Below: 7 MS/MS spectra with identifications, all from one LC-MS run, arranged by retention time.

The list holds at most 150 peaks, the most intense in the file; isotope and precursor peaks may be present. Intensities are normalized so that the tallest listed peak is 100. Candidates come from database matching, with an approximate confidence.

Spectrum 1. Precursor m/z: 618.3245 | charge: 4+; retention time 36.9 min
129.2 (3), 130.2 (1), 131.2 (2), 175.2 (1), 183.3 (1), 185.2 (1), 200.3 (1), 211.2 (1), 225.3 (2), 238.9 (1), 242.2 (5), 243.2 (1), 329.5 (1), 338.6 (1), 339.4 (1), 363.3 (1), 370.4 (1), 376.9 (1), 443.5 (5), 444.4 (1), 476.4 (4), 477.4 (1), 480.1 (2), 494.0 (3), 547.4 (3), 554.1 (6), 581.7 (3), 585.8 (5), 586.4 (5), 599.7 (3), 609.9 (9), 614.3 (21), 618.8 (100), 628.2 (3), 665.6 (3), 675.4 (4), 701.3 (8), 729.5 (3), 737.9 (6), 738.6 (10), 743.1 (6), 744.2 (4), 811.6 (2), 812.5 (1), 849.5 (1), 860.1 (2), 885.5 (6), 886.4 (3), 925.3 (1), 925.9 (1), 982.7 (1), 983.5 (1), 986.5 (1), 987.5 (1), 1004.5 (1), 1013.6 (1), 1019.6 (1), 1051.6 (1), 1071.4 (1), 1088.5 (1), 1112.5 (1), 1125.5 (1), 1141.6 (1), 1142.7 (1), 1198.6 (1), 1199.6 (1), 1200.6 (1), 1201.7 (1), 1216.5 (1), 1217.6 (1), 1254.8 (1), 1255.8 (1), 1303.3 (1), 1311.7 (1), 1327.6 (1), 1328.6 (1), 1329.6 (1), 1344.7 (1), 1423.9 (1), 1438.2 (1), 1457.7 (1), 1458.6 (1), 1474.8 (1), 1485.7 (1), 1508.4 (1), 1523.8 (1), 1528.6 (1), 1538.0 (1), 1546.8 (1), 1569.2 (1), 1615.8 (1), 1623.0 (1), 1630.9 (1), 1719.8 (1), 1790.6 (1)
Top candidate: LQQHNMPHTELGAKPLQAPGFR
Conf.: 0.99
Close rivals: none in contention
Modifications: none
Peak identities: 175.2: y(1), 476.4: y(4), 238.9: y(4)²⁺, 547.4: y(5), 675.4: y(6), 885.5: y(8), 443.5: y(8)²⁺, 1254.8: y(12), 628.2: y(12)²⁺, 743.1: y(14)²⁺, 811.6: y(15)²⁺, 860.1: y(16)²⁺, 982.7: y(18)²⁺, 701.3: y(19)³⁺, 242.2: b(2), 370.4: b(3), 849.5: b(7), 986.5: b(8), 494.0: b(8)²⁺, 665.6: b(11)²⁺, 1457.7: b(13), 729.5: b(13)²⁺, 599.7: b(16)³⁺, 737.9: y(20)-H2O³⁺, 225.3: b(2)-NH3, 477.4: y(4) M+1, 886.4: y(8) M+1, 1255.8: y(12) M+1

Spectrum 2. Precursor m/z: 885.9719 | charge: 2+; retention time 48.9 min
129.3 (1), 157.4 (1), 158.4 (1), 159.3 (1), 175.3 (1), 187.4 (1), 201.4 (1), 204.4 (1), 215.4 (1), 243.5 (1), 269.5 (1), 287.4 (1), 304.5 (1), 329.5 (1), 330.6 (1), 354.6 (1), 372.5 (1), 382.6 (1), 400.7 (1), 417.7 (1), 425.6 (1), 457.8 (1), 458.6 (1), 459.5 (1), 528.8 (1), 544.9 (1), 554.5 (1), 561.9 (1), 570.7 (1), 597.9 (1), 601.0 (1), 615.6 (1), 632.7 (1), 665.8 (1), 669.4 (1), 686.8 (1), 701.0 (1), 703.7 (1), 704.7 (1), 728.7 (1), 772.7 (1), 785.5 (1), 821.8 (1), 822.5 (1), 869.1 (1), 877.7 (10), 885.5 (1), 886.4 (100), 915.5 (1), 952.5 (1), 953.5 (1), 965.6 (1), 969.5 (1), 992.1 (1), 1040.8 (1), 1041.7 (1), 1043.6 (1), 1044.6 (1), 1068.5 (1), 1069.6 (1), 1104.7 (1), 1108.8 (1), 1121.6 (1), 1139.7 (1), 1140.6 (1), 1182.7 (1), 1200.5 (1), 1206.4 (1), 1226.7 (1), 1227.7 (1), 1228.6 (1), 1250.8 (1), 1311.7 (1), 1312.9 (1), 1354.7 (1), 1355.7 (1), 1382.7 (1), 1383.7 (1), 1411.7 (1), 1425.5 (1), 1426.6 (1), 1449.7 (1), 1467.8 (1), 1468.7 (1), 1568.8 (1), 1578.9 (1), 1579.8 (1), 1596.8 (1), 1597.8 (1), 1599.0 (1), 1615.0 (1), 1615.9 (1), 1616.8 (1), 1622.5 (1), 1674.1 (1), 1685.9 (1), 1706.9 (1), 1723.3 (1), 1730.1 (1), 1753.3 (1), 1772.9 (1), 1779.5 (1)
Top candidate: ELEAERQIVASQLER
Conf.: 0.99
Close rivals: none in contention
Modifications: none
Peak identities: 175.3: y(1), 915.5: y(8), 1043.6: y(9), 821.8: y(14)²⁺, 1068.5: b(9), 1596.8: b(14), 1044.6: y(9) M+1, 1069.6: b(9) M+1, 1597.8: b(14) M+1

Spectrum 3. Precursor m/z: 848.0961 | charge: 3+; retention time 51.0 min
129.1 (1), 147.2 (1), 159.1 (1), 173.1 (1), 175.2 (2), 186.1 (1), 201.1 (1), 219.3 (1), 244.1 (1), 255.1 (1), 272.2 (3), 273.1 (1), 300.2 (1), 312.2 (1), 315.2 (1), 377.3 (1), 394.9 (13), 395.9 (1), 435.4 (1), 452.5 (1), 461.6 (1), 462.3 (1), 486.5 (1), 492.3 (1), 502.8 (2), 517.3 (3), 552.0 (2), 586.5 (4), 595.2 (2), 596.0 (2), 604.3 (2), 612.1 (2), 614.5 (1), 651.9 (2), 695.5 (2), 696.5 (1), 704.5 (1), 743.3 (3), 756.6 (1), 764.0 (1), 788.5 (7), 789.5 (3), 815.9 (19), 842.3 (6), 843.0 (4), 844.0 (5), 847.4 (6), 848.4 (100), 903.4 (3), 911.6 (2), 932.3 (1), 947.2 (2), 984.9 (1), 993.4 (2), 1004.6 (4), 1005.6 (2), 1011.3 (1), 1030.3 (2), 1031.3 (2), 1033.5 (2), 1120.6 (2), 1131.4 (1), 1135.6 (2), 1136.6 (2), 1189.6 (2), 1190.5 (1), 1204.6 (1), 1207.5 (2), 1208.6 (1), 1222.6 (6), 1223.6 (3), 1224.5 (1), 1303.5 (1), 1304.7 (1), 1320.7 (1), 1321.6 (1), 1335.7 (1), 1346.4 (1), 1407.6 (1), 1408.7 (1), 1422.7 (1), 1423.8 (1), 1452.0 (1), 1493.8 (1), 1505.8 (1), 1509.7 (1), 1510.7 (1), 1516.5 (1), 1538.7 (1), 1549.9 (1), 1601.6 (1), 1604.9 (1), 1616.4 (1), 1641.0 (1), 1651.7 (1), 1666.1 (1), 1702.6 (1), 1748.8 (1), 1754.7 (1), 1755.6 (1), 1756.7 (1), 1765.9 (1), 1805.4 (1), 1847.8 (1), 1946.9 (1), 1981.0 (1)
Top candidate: ATYRGGLEGQSSISMTDPQFLKR
Conf.: 0.99
Close rivals: none in contention
Modifications: none
Peak identities: 175.2: y(1), 788.5: y(6), 394.9: y(6)²⁺, 903.4: y(7), 1004.6: y(8), 502.8: y(8)²⁺, 1135.6: y(9), 1222.6: y(10), 612.1: y(10)²⁺, 1335.7: y(11), 1422.7: y(12), 1509.7: y(13), 173.1: b(2), 492.3: b(4), 1033.5: b(10), 517.3: b(10)²⁺, 1207.5: b(12), 604.3: b(12)²⁺, 1320.7: b(13), 1407.6: b(14), 704.5: b(14)²⁺, 1538.7: b(15), 1754.7: b(17), 1204.6: y(10)-H2O, 552.0: b(11)-H2O²⁺, 1189.6: b(12)-H2O, 595.2: b(12)-H2O²⁺, 651.9: b(13)-H2O²⁺, 695.5: b(14)-H2O²⁺, 842.3: p-H2O³⁺, 789.5: y(6) M+1, 1005.6: y(8) M+1, 1190.5: b(12)-H2O M+1, 1208.6: b(12) M+1, 1223.6: y(10) M+1, 1321.6: b(13) M+1, 1408.7: b(14) M+1, 1423.8: y(12) M+1, 1510.7: y(13) M+1, 1755.6: b(17) M+1

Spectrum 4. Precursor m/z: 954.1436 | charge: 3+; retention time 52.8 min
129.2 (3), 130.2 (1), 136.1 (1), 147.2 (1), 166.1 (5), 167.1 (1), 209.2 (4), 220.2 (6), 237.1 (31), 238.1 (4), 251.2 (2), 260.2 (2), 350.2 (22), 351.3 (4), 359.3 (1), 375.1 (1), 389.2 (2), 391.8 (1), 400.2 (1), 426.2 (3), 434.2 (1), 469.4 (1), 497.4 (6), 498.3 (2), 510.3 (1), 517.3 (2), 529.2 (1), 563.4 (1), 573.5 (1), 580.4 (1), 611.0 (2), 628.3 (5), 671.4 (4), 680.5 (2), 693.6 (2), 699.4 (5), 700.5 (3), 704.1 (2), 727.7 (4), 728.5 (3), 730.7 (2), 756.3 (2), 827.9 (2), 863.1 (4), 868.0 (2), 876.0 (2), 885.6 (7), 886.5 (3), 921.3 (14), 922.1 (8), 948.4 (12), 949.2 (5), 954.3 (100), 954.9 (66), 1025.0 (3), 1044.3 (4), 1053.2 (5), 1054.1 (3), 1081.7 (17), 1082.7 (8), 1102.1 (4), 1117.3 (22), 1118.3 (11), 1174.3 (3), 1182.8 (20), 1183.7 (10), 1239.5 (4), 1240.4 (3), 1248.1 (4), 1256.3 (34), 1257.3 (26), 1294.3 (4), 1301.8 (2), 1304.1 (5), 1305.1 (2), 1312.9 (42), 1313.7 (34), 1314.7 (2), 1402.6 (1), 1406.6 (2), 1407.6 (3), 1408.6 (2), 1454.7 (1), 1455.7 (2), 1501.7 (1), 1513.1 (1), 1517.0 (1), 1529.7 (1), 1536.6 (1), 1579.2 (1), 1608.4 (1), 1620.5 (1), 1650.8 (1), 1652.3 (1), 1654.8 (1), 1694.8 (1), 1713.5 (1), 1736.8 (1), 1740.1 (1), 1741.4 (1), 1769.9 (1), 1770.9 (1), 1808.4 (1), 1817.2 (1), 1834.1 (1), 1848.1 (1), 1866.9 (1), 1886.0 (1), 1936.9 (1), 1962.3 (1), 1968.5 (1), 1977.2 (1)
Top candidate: VHLFMAGGYDDRIPENVEHYKELK
Conf.: 0.99
Close rivals: none in contention
Modifications: none
Peak identities: 147.2: y(1), 260.2: y(2), 389.2: y(3), 517.3: y(4), 680.5: y(5), 580.4: y(9)²⁺, 693.6: y(11)²⁺, 827.9: y(13)²⁺, 1769.9: y(14), 885.6: y(14)²⁺, 1053.2: y(17)²⁺, 1081.7: y(18)²⁺, 1117.3: y(19)²⁺, 1182.8: y(20)²⁺, 1256.3: y(21)²⁺, 1312.9: y(22)²⁺, 921.3: y(23)³⁺, 237.1: b(2), 350.2: b(3), 497.4: b(4), 628.3: b(5), 699.4: b(6), 756.3: b(7), 727.7: b(19)³⁺, 1044.3: y(17)-H2O²⁺, 209.2: a(2), 469.4: a(4), 671.4: a(6), 948.4: p-H2O³⁺, 136.1: immonium Y, 351.3: b(3) M+1, 498.3: b(4) M+1, 1770.9: y(14) M+1

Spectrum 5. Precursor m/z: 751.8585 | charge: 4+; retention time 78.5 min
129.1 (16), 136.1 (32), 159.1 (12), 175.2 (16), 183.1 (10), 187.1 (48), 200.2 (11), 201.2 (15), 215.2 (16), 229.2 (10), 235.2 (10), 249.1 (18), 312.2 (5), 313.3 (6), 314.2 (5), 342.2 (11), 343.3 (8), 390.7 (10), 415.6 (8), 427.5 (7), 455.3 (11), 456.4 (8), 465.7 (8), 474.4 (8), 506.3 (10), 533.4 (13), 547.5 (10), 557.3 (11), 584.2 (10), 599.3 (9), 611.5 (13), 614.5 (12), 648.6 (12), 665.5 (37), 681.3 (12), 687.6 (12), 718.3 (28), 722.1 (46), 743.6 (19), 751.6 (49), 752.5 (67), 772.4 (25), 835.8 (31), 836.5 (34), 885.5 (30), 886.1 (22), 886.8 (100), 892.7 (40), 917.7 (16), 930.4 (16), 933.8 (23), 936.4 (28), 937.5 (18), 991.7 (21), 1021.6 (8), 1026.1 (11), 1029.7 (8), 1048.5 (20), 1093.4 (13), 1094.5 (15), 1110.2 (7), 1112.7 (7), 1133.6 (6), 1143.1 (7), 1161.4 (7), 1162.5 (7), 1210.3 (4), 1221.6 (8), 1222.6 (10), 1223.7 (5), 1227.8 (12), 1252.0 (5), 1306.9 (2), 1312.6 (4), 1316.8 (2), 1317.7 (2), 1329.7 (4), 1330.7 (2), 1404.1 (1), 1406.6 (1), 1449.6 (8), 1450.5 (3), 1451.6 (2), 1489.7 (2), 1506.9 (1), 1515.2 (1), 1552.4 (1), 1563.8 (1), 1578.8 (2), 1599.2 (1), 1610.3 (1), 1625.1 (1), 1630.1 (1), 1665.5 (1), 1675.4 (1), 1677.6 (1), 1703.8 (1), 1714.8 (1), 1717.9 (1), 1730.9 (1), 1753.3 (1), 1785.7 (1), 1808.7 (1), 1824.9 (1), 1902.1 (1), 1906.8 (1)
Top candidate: VYNIHGDMYQLDILDTSGNHPFPAMR
Conf.: 0.99
Close rivals: none in contention
Modifications: none
Peak identities: 175.2: y(1), 474.4: y(4), 718.3: y(6), 557.3: y(10)²⁺, 1329.7: y(12), 665.5: y(12)²⁺, 722.1: y(13)²⁺, 835.8: y(15)²⁺, 892.7: y(16)²⁺, 1161.4: y(20)²⁺, 930.4: b(8), 465.7: b(8)²⁺, 1093.4: b(9), 547.5: b(9)²⁺, 1221.6: b(10), 611.5: b(10)²⁺, 1449.6: b(12), 1312.6: y(12)-NH3, 1094.5: y(19)-H2O²⁺, 1317.7: b(11)-NH3, 886.8: b(15)-H2O²⁺, 235.2: a(2), 599.3: a(5), 136.1: immonium Y, 1330.7: y(12) M+1, 1450.5: b(12) M+1

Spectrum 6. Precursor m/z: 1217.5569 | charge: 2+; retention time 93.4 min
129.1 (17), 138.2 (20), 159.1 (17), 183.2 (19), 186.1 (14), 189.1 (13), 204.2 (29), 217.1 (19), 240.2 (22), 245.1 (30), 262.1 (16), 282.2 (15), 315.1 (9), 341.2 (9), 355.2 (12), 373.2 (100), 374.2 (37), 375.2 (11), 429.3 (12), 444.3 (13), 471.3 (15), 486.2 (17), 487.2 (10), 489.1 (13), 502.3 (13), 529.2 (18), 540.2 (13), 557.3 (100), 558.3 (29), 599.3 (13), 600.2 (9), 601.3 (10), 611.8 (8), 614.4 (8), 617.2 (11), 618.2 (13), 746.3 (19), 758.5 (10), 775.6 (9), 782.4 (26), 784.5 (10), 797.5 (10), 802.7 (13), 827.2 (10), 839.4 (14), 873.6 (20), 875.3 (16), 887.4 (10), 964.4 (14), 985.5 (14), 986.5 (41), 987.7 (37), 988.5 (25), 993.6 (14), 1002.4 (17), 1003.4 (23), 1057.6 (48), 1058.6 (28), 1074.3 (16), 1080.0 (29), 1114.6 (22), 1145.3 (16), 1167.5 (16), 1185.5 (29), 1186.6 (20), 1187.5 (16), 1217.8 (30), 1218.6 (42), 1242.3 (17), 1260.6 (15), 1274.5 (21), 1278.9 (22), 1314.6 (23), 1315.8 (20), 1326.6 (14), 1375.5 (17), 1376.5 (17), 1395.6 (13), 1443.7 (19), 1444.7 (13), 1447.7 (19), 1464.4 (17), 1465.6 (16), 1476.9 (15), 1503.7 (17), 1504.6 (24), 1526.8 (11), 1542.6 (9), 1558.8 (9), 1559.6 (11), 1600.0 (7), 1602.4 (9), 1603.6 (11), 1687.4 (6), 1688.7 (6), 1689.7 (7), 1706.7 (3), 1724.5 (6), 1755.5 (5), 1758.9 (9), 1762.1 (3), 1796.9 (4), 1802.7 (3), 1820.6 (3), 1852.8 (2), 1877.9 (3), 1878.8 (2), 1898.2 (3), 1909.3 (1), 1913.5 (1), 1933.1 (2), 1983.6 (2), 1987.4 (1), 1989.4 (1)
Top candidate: LAPFQPQGFAGAEEDEDEQVSAV
Conf.: 0.98
Close rivals: none in contention
Modifications: none
Peak identities: 189.1: y(2), 375.2: y(4), 1877.9: y(18), 282.2: b(3), 429.3: b(4), 557.3: b(5), 782.4: b(7), 839.4: b(8), 986.5: b(9), 1057.6: b(10), 1114.6: b(11), 1185.5: b(12), 1314.6: b(13), 1443.7: b(14), 1558.8: b(15), 1802.7: b(17), 486.2: y(5)-NH3, 540.2: b(5)-NH3, 1167.5: b(12)-H2O, 558.3: b(5) M+1, 1058.6: b(10) M+1, 1186.6: b(12) M+1, 1444.7: b(14) M+1, 1559.6: b(15) M+1, 1878.8: y(18) M+1

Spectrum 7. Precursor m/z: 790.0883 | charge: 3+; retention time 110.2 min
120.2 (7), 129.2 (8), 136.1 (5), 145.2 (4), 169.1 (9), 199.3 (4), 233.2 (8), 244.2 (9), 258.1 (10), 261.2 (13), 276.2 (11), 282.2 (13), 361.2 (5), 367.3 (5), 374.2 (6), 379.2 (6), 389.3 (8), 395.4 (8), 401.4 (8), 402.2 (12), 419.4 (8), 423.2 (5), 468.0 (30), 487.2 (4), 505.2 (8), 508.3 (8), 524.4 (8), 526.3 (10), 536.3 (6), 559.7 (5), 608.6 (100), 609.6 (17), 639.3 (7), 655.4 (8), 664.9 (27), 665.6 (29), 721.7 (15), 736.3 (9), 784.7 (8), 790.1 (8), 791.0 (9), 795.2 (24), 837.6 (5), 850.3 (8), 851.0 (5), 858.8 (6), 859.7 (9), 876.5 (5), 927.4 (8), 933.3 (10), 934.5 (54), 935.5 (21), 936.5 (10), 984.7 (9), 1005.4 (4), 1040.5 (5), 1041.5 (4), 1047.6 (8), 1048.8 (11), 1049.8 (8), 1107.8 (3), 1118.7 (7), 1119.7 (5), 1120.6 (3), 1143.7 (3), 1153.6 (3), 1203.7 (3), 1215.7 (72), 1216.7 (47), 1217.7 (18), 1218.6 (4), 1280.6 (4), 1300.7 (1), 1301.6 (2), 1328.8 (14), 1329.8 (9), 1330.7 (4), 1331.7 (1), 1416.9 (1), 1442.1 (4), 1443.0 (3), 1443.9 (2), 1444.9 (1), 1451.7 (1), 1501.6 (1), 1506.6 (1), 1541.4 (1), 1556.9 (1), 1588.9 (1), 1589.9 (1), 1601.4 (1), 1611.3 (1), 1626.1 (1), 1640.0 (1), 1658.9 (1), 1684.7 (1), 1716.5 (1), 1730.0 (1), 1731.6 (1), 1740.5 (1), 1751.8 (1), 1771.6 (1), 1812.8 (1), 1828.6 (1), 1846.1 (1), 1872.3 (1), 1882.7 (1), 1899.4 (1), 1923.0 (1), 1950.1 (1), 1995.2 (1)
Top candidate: GSQECFQFILPALPHAIDLLR
Conf.: 0.99
Close rivals: none in contention
Modifications: none
Peak identities: 401.4: y(3), 837.6: y(7), 419.4: y(7)²⁺, 934.5: y(8), 468.0: y(8)²⁺, 1047.6: y(9), 1118.7: y(10), 559.7: y(10)²⁺, 1215.7: y(11), 608.6: y(11)²⁺, 1328.8: y(12), 664.9: y(12)²⁺, 1442.1: y(13), 721.7: y(13)²⁺, 1588.9: y(14), 795.2: y(14)²⁺, 1048.8: y(18)²⁺, 402.2: b(4), 505.2: b(5), 927.4: b(8), 1040.5: b(9), 1153.6: b(10), 984.7: b(18)²⁺, 736.3: y(19)-H2O³⁺, 487.2: b(5)-H2O, 374.2: a(4), 120.2: immonium F, 935.5: y(8) M+1, 1041.5: b(9) M+1, 1119.7: y(10) M+1, 1216.7: y(11) M+1, 1329.8: y(12) M+1, 1443.0: y(13) M+1, 1589.9: y(14) M+1

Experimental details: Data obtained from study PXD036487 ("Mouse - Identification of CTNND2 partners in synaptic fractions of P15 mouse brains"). The sample analysed here came from Mus musculus. The study seeks binding partners of the synaptic protein CTNND2 (delta-catenin) in developing synapses. Synaptic membrane fractions from postnatal day 15 mouse brains were immunoprecipitated with an anti-CTNND2 antibody or control rabbit IgG, and the bound proteins were identified by LC-MS/MS. Brain subcellular fractionation gave CHAPS-solubilised synaptic membranes; co-IP used anti-CTNND2 or IgG cross-linked to protein G magnetic beads; on-bead trypsin/LysC digestion; C18 StageTip desalting; LC-MS/MS on an Orbitrap Fusion. Recorded for this sample: strain: Swiss; material: brain synaptic membrane fraction; time: postnatal day 15. The peptides result from digestion with trypsin. Recorded with HCD fragmentation (instrument: Orbitrap Fusion). Fragments were measured at unit resolution, so match them within 0.5 m/z.